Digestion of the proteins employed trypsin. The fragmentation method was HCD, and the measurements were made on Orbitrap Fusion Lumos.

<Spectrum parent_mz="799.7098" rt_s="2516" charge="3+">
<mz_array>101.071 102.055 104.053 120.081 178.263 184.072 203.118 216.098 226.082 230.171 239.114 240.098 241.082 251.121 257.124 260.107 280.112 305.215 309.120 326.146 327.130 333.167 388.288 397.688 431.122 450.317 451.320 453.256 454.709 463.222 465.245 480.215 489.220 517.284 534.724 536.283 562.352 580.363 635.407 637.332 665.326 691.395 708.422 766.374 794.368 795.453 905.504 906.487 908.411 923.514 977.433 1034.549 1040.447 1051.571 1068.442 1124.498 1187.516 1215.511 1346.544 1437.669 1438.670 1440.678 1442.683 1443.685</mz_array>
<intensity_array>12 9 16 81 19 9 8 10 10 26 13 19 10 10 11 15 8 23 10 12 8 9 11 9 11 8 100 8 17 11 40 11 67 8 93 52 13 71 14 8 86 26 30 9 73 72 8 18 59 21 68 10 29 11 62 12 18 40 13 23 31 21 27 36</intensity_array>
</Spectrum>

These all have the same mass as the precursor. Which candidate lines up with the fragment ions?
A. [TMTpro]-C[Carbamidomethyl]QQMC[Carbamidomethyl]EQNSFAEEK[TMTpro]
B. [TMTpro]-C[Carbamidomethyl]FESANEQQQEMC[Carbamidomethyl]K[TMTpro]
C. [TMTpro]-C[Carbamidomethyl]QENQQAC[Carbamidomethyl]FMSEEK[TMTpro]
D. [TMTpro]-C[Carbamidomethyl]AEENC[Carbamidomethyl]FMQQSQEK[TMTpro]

Option: D; peptide: [TMTpro]-C[Carbamidomethyl]AEENC[Carbamidomethyl]FMQQSQEK[TMTpro]. b and y ions matched: 3 for A, 2 for B, 3 for C and 14 for D.

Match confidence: 99%
Marked peaks:
451.320 y1
665.326 b3
120.081 immonium F
794.368 b4
795.453 y4
580.363 y2
1068.442 b6
908.411 b5
536.283 b2
1215.511 b7
465.245 b1
708.422 y3
1040.447 a6
691.395 y3-NH3
305.215 cleaved tag
923.514 y5
1187.516 a7
906.487 y5-NH3
104.053 immonium M
260.107 internal-MQ
1346.544 b8
562.352 y2-H2O
101.071 immonium Q
257.124 internal-QQ
1051.571 y6
1034.549 y6-NH3
216.098 internal-QS
102.055 immonium E
766.374 a4
517.284 y6-H2O^2
905.504 y5-H2O
637.332 a3
453.256 y5-H2O^2